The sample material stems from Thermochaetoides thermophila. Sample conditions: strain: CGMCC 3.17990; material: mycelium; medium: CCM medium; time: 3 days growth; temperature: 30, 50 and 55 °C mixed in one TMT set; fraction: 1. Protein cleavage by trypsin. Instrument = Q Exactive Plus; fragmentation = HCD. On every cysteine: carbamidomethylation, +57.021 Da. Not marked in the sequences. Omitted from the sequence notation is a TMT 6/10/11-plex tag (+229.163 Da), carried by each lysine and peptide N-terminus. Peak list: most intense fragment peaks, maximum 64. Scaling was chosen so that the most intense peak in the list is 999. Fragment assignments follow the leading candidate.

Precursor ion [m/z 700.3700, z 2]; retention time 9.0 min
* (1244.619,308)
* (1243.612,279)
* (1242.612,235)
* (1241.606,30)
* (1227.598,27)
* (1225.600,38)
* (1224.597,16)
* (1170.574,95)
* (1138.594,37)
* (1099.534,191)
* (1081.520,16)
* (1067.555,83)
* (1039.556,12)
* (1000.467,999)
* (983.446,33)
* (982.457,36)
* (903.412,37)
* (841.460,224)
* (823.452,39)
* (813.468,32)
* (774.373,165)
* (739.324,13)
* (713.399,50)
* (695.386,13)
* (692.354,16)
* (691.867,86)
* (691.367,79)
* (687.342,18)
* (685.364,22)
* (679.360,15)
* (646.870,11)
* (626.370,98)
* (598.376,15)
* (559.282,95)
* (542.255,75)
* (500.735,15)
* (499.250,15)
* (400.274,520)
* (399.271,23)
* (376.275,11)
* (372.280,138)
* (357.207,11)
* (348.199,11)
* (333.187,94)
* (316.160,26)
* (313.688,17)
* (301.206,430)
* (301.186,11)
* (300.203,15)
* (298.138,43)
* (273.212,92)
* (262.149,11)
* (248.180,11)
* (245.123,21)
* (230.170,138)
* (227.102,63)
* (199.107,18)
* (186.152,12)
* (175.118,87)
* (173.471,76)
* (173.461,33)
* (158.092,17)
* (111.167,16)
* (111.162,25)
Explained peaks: y1 at 175.118, y2 at 262.149, y3 at 333.187, y5 at 559.282, y6 at 687.342, y7 at 774.373, y8 at 903.412, y9 at 1000.467, y9²⁺ at 500.735, y10 at 1099.534, b1 at 301.206, b2 at 400.274, b4 at 626.370, b5 at 713.399, b6 at 841.460, b8 at 1067.555, b9 at 1138.594, y1-NH3 at 158.092, y2-NH3 at 245.123, y3-NH3 at 316.160, y5-NH3 at 542.255, y9-H2O at 982.457, y9-NH3 at 983.446, y10-H2O at 1081.520, b5-H2O at 695.386, b6-H2O at 823.452, a1 at 273.212, a2 at 372.280, a4 at 598.376, a6 at 813.468, a8 at 1039.556, parent-H2O²⁺ at 691.367, int PE-CO at 199.107, int PE at 227.102, int PEA at 298.138, whole tag at 230.170, parent-H2O²⁺ isotope at 691.867
Best match: AVPESQPEASR
Match probability: 99%
Calculated mass: 1398.7306 Da; Mass error: -3.7 ppm; Protein: SH3 domain-containing protein (CTHT_0027230, G0S6X7); Residues: 820-830; Protein's organism: Chaetomium thermophilum; Precursor neutral mass: 1398.725 Da